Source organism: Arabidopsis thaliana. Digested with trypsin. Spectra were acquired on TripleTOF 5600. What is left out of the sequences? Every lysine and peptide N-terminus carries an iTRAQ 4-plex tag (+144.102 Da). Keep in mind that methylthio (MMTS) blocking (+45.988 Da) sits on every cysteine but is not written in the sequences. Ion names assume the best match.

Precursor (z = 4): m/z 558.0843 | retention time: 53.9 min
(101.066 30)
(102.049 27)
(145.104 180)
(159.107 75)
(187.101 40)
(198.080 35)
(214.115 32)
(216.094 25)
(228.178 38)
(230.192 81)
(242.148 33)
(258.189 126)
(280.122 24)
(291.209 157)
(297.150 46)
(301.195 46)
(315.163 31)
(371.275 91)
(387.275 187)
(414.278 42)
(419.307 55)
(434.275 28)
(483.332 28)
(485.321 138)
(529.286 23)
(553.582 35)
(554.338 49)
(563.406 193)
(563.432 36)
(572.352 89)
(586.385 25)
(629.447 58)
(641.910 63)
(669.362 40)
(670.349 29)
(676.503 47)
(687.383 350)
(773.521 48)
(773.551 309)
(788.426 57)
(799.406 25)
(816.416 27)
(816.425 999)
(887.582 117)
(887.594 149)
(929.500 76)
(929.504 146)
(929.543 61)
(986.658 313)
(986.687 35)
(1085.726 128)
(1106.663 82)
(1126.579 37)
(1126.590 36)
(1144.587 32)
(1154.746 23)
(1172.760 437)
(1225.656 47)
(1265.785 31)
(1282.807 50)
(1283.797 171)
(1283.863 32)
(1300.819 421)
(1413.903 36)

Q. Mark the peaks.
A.
- y2 +KK, 563.406
- y3 +I, 676.503
- y4 +P, 773.551
- y4(2+), 387.275
- y5 +N, 887.594
- y6 +V, 986.658
- y7 +V, 1085.726
- y8 +S, 1172.760
- y9 +Q, 1300.819
- y9(3+), 434.275
- y10 +I, 1413.903
- b1 +I, 258.189
- b2 +I, 371.275
- b3 +N, 485.321
- b4 +S, 572.352
- b5 +D, 687.383
- b6 +E, 816.425
- b7 +I, 929.504
- b9 +QS, 1144.587
- y8-H2O, 1154.746
- y9-H2O, 1282.807
- y9-NH3, 1283.797
- y9-H2O(2+), 641.910
- b4-H2O, 554.338
- b5-H2O, 669.362
- b5-NH3, 670.349
- b6-NH3, 799.406
- b9-H2O, 1126.590
- b10-H2O, 1225.656
- a6, 788.426
- parent-H2O(4+), 553.582
- internal IQ, 242.148

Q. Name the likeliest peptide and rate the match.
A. IINSDEIQSVVNPIKK
Conf.: 99%

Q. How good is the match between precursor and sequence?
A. Calculated m/z: 558.0849; error: -1.1 ppm.